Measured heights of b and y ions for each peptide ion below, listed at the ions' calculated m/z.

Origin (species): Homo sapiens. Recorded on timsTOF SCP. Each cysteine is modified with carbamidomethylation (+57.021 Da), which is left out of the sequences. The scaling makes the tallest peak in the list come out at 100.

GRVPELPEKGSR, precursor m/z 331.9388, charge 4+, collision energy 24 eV
313.198 <99> (b3), 319.172 <67> (y3), 337.185 <100> (y6++), 393.727 <83> (y7++), 410.251 <69> (b4), 447.267 <43> (y4), 539.294 <25> (b5), 576.310 <57> (y5), 673.363 <37> (y6)

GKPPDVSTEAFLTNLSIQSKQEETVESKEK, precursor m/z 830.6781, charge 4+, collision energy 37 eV
360.200 <50> (y6++), 404.250 <40> (y3), 410.724 <94> (y7++), 456.227 <91> (b9++), 491.282 <39> (y4), 491.746 <54> (b10++), 495.256 <41> (b5), 565.280 <61> (b11++), 594.325 <40> (b6), 620.325 <33> (y5)
621.822 <70> (b12++), 672.346 <60> (b13++), 681.357 <61> (b7), 711.360 <89> (y12++), 719.393 <47> (y6), 775.389 <51> (y13++), 785.909 <34> (b15++), 820.441 <100> (y7), 831.931 <57> (y14++), 875.447 <50> (y15++)
911.447 <15> (b9), 931.989 <33> (y16++), 949.484 <20> (y8), 982.484 <61> (b10), 989.010 <52> (y17++), 1039.534 <70> (y18++), 1096.076 <52> (y19++), 1129.552 <39> (b11), 1242.636 <29> (b12)

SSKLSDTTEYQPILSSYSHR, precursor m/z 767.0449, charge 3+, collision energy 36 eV
303.166 <81> (b3), 399.210 <51> (y3), 410.706 <97> (b8++), 416.250 <87> (b4), 475.227 <54> (b9++), 503.282 <30> (b5), 530.283 <71> (y9++), 556.759 <100> (b10++), 562.273 <42> (y4), 618.309 <52> (b6)
649.305 <65> (y5), 719.357 <46> (b7), 736.337 <44> (y6), 782.399 <20> (b14++), 849.421 <51> (y7), 949.447 <41> (b9), 1059.558 <30> (y9), 1240.569 <35> (b11)

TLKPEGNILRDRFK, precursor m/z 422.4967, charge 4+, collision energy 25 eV
215.139 <31> (b2), 294.181 <21> (y2), 417.751 <46> (y6++), 450.282 <41> (y3), 474.293 <58> (y7++), 531.314 <67> (y8++), 559.825 <100> (y9++), 624.346 <43> (y10++), 672.873 <30> (y11++), 740.394 <17> (b7)

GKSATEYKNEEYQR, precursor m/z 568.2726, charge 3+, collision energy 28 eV
273.156 <68> (b3), 303.178 <52> (y2), 466.241 <80> (y3), 483.736 <54> (y7++), 565.267 <69> (y8++), 574.283 <27> (b6), 595.283 <65> (y4), 680.312 <45> (y10++), 715.831 <87> (y11++), 724.326 <68> (y5)
737.346 <39> (b7), 759.347 <100> (y12++), 838.369 <72> (y6), 865.441 <33> (b8), 966.464 <9> (y7)